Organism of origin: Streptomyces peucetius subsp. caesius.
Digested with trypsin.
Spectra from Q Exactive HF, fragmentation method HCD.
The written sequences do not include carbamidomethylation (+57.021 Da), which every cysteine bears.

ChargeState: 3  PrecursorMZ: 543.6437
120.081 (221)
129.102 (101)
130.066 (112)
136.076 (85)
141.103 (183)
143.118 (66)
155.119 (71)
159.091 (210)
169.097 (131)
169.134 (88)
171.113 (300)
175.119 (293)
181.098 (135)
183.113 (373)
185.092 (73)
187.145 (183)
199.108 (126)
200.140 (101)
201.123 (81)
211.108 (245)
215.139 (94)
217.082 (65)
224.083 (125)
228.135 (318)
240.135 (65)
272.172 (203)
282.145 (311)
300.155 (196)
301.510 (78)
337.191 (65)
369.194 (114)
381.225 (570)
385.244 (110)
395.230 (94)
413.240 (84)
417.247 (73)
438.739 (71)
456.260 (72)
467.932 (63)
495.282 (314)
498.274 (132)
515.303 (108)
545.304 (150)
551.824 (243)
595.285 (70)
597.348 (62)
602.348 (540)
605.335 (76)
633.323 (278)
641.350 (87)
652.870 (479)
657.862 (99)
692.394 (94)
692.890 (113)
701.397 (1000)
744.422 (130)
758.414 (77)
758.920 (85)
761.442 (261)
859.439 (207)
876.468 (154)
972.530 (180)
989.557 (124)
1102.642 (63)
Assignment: INPTTIIDFVSRPR
Confidence in the match: almost certain, 99%
Mods: none | Monoisotopic mass: 1627.9046 Da | Matched intensity: 72% | Bond coverage: 11 of 13 | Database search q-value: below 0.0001 | Order not fixed by the main ion series: F9-V10, S11-R12
Assigned peaks:
mz,ion
175.119,y1
272.172,y2
515.303,y4
761.442,y6
381.225,y6++
876.468,y7
438.739,y7++
989.557,y8
495.282,y8++
1102.642,y9
551.824,y9++
602.348,y10++
652.870,y11++
701.397,y12++
467.932,y12+++
758.414,y13++
228.135,b2
498.274,y4-NH3
597.348,y5-NH3
744.422,y6-NH3
859.439,y7-NH3
972.530,y8-NH3
692.394,y12-H2O++
692.890,y12-NH3++
211.108,b2-NH3
200.140,a2
171.113,int. PT-CO
181.098,int. PT-H2O
187.145,int. TI-CO
199.108,int. PT
215.139,int. TI
282.145,int. PTT-H2O
300.155,int. PTT
413.240,int. PTTI
641.350,int. PTTIID
120.081,immonium F
758.920,y13++ isotope